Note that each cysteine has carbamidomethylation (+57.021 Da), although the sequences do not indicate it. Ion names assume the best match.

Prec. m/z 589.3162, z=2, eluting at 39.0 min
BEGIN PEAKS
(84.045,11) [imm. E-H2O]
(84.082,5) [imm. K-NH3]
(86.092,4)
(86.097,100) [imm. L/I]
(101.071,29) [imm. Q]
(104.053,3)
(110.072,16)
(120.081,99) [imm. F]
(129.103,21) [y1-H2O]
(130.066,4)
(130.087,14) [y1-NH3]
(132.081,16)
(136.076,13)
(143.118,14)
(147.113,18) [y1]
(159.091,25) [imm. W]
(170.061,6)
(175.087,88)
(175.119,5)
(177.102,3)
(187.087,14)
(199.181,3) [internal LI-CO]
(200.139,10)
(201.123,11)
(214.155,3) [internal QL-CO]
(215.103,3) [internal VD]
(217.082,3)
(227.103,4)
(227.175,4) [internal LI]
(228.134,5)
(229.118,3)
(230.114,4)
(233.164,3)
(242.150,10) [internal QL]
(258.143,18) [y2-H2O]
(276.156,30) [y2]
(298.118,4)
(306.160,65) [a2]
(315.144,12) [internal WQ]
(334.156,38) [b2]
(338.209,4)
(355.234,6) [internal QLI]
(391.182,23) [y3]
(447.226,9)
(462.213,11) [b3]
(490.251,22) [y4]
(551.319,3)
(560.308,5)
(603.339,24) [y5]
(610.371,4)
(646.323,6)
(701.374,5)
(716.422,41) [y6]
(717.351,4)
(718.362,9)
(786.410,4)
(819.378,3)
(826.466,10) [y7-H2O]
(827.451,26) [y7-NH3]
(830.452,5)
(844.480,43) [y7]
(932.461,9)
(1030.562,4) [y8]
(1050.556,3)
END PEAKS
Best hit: FWQLIVDEK
Certainty: almost certain
Alternatives: none
Formula: C57H84N12O15; Calculated monoisotopic mass: 1176.6179 Da; Mass error: -0.1 ppm; Share of listed intensity explained: 70%; Bond coverage: 8 of 8; Protein: Stalled ribosome sensor GCN1 (GCN1, Q92616); Residues: 513-521; Neutral mass: 1176.618 Da

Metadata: Sampled organism(s): Homo sapiens. Sample conditions: run type: fraction series; strain: Hep3B; material: cells; health: hepatocellular carcinoma; method: Q Exactive, data-dependent LC-MS/MS; fraction: fraction 15. MS/MS fragmentation: HCD.